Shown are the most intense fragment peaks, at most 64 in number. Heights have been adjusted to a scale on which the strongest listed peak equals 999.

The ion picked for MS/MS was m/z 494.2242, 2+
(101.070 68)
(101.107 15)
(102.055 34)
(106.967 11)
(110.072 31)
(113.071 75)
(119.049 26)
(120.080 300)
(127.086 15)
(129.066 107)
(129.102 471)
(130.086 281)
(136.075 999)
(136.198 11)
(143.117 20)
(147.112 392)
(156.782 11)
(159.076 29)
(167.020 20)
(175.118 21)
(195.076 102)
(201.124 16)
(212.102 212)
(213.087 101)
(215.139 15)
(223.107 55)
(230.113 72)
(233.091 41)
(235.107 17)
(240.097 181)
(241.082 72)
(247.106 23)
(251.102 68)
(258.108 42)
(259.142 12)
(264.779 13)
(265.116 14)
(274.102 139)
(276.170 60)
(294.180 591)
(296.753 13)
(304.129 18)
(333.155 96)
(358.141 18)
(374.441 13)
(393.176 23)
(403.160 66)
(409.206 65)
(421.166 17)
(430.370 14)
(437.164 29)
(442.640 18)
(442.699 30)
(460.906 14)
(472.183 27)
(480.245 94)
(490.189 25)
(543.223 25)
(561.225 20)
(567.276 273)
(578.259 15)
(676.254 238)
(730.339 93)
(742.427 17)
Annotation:
101.070 → a(1)
101.107 → immonium K
102.055 → immonium E
120.080 → immonium F
129.102 → y(1)-H2O
130.086 → y(1)-NH3
136.075 → immonium Y
147.112 → y(1)
159.076 → internal-SA
223.107 → internal-YS-CO
230.113 → a(2)
233.091 → internal-YS-H2O
240.097 → b(2)-H2O
241.082 → b(2)-NH3
251.102 → internal-YS
258.108 → b(2)
274.102 → internal-SAD
276.170 → y(2)-H2O
294.180 → y(2)
393.176 → a(3)
403.160 → b(3)-H2O
409.206 → y(3)
421.166 → b(3)
437.164 → internal-YSAD
480.245 → y(4)
490.189 → b(4)-H2O
561.225 → b(5)-H2O
567.276 → y(5)
676.254 → b(6)-H2O
730.339 → y(6)
Proposed peptide: QEYSADFK, probability 0.99
Modified residues: none | Elemental formula: C44H62N10O16 | Intensity explained: 80% | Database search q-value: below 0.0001 | Measured neutral mass: 986.434 Da

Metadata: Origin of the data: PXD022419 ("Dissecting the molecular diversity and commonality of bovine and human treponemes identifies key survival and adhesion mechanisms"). The sample: material: cell pellet. Enzyme: trypsin. The peptides were measured on Q Exactive.